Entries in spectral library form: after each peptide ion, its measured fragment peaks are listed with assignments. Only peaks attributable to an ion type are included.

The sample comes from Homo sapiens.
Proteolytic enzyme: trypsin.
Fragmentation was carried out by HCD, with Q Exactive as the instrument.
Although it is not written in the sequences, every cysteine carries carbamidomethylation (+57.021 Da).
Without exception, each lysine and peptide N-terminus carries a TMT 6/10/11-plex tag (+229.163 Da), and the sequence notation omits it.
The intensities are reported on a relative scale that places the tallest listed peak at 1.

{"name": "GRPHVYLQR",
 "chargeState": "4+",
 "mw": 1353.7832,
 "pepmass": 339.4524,
 "mass": [136.076, 157.108, 158.092, 175.119, 222.150, 230.170, 259.197, 285.167, 286.150, 287.191, 303.177, 330.199, 330.692, 380.225, 388.739, 399.233, 416.261, 426.266, 470.272, 523.318, 540.345, 579.325, 677.406, 678.396],
 "intensity": [1.000, 0.034, 0.188, 0.892, 0.029, 0.689, 0.032, 0.037, 0.430, 0.179, 0.488, 0.037, 0.123, 0.032, 0.309, 0.049, 0.577, 0.124, 0.128, 0.216, 0.196, 0.358, 0.046, 0.034],
 "annotation": ["Y immonium", "y(1)-H2O", "y(1)-NH3", "y(1)", "b(2)^2", "tag ion", "a(1)", "y(2)-H2O", "y(2)-NH3", "b(1)", "y(2)", "b(4)-H2O^2", "b(4)-NH3^2", "b(5)-NH3^2", "b(5)^2", "y(3)-NH3", "y(3)", "b(2)-NH3", "b(6)^2", "b(3)-NH3", "b(3)", "y(4)", "b(4)", "y(5)"]}
How sure: almost certain, 99%

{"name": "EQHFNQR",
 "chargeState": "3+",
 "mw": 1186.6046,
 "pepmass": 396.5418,
 "mass": [120.081, 157.108, 158.092, 175.119, 230.170, 243.109, 262.118, 285.134, 286.150, 303.178, 304.154, 312.669, 331.217, 351.176, 359.213, 400.194, 417.220, 459.276, 487.271, 547.259, 564.288, 596.334, 607.305, 624.331, 701.346],
 "intensity": [0.653, 0.025, 0.182, 0.664, 0.595, 0.077, 0.039, 0.030, 0.151, 0.174, 0.045, 0.145, 0.389, 0.075, 0.844, 0.181, 0.626, 0.599, 1.000, 0.030, 0.813, 0.153, 0.042, 0.209, 0.096],
 "annotation": ["F immonium", "y(1)-H2O", "y(1)-NH3", "y(1)", "tag ion", "int NQ", "int FN", "int HF", "y(2)-NH3", "y(2)", "b(3)-NH3^2", "b(3)^2", "a(1)", "y(5)^2", "b(1)", "y(3)-NH3", "y(3)", "a(2)", "b(2)", "y(4)-NH3", "y(4)", "a(3)", "b(3)-NH3", "b(3)", "y(5)"]}
How sure: almost certain, 99%